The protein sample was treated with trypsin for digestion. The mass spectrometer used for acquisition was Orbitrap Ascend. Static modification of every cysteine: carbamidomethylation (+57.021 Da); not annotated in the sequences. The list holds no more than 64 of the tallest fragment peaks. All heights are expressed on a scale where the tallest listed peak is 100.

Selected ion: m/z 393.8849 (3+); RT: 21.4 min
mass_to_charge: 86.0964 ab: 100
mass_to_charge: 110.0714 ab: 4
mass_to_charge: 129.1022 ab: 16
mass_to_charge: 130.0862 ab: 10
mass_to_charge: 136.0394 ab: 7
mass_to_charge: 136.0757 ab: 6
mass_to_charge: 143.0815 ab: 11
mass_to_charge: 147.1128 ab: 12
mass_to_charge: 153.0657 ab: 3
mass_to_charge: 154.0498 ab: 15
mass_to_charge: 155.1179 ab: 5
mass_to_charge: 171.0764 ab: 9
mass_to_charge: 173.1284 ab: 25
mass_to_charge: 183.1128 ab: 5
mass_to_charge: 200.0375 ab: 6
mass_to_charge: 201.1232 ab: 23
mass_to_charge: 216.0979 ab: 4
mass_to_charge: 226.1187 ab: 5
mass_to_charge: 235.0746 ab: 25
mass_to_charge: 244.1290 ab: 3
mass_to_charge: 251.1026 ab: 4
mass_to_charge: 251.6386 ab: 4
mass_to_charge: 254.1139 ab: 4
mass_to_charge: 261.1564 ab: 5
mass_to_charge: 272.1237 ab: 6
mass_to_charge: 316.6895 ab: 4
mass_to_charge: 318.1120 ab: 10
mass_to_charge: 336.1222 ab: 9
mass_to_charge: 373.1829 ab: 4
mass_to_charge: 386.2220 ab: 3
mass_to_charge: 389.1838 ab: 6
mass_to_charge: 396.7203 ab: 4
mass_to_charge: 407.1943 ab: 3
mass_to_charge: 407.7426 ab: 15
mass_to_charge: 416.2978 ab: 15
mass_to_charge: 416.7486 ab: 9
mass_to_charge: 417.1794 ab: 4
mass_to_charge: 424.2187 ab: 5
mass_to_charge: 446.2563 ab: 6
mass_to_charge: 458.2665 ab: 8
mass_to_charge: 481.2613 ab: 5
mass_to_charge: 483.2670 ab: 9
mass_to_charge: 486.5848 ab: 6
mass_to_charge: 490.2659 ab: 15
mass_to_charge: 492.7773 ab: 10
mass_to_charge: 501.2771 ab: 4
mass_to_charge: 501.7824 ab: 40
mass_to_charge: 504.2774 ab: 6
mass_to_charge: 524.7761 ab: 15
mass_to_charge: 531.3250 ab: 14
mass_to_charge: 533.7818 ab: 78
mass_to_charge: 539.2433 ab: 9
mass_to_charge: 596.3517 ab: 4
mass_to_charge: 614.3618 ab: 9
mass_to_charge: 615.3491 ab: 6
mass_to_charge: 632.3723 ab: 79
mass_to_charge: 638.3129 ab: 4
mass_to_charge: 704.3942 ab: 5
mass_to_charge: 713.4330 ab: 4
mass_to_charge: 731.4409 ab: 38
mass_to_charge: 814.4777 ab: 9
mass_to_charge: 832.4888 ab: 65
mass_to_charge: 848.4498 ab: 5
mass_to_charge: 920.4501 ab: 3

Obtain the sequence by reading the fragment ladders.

Precursor: m/z 393.8849; charge: 3+; neutral mass: 1178.633 Da.

y ladder, starting at 19.018 for water plus a proton, read from the C-terminus:
y1 147.1128: +128.0950 = K
y3 416.2978: +269.1850 = a mass that would fit L/I + R
y4 531.3250: +115.0272 = D
y5 632.3723: +101.0473 = T
y6 731.4409: +99.0686 = V
y7 832.4888: +101.0479 = T
Last y ion to MH+: 347.15 = unidentified residues

b series (read from the N-terminus; start 1.007, a proton):
b2 201.1232: +200.1159 = a mass that would fit L/I + S, or T + V
b(n) 920.4501: +719.3269 = unidentified residues
The whole peptide (MH+ - H2O) lies 241.18 above the last b ion, matching a mass that would fit K + L/I

Between the cleavages of b 201.1232 and y 832.4888, by the precursor mass: 147.04 = M(+15.99)
Between the cleavages of b 920.4501 and y 416.2978, by the precursor mass: 156.10 = R
Between the cleavages of b 920.4501 and y 147.1128, by the precursor mass: 113.08 = L/I

Result: [200.1159]M(ox)TVTDRLK, incomplete where a mass is shown. I and L are not distinguished.

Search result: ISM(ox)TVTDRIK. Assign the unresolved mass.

200.1159 = IS (calculated 200.116)
Peptide mass: 1178.633 Da (calculated).

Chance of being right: 0.99
Fragment matches: 86.10 is immonium L/I | 632.37 is y5+ | 533.78 is y9++ | 832.49 is y7+ | 501.78 is y9-CH4SO++ | 731.44 is y6+ | 235.07 is internal-SM(ox) | 173.13 is a2+ | 201.12 is b2+ | 129.10 is y1-H2O+ | 407.74 is y7-H2O++ | 490.27 is y8++ | 524.78 is y9-H2O++ | 416.30 is y3+ | 531.33 is y4+ | 147.11 is y1+ | 130.09 is y1-NH3+ | 318.11 is internal-SM(ox)T-H2O | 336.12 is internal-SM(ox)T | 614.36 is y5-H2O+ | 814.48 is y7-H2O+ | 416.75 is y7++ | 458.27 is y8-CH4SO++ | 615.35 is y5-NH3+ | 183.11 is b2-H2O+ | 481.26 is y8-H2O++ | 373.18 is internal-TDR | 316.69 is y5++ | 713.43 is y6-H2O+ | 920.45 is b8+